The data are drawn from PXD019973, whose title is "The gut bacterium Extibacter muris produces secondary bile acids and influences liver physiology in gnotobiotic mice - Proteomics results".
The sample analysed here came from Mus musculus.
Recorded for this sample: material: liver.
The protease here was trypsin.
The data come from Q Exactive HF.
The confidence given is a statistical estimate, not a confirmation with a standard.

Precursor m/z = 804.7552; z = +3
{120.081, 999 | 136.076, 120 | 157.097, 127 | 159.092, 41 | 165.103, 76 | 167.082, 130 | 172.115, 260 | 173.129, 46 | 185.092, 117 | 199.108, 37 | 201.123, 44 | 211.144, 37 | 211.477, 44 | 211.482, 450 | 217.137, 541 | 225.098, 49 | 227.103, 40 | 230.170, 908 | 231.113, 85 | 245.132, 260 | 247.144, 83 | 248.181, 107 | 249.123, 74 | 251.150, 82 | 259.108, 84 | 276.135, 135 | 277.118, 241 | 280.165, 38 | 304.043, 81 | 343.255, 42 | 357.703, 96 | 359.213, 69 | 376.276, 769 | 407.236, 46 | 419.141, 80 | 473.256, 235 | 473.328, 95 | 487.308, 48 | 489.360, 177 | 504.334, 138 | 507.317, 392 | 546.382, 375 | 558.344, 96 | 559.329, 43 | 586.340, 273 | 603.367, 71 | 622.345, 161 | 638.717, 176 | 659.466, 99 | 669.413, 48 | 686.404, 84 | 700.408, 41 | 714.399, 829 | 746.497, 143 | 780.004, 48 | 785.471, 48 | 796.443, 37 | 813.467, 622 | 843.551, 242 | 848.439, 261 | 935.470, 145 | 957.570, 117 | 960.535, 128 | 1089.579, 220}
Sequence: (tmt)-ENLQVFEFQLSPEDMK(tmt)
Posterior probability: 0.99
Modifications: a TMT 6/10/11-plex tag on the N-terminus and a TMT 6/10/11-plex tag on K16
Chemical formula: C103[13C]8H172N22[15N]2O33S
Explained intensity: 63%
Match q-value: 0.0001
Peaks accounted for:
120.081: F immonium
157.097: int. SP-CO
167.082: int. SP-H2O
173.129: int. LS-CO
185.092: int. SP
199.108: int. PE-CO
201.123: int. LS
227.103: int. PE
230.170: tag ion
247.144: int. VF
249.123: int. FE-CO
259.108: int. FE-H2O
276.135: int. FQ
277.118: int. FE
359.213: b1
376.276: y1
473.256: b2
507.317: y2
558.344: a3
586.340: b3
622.345: y3
686.404: a4
714.399: b4
785.471: a5
796.443: b5-NH3
813.467: b5
848.439: y5
935.470: y6
960.535: b6
1089.579: b7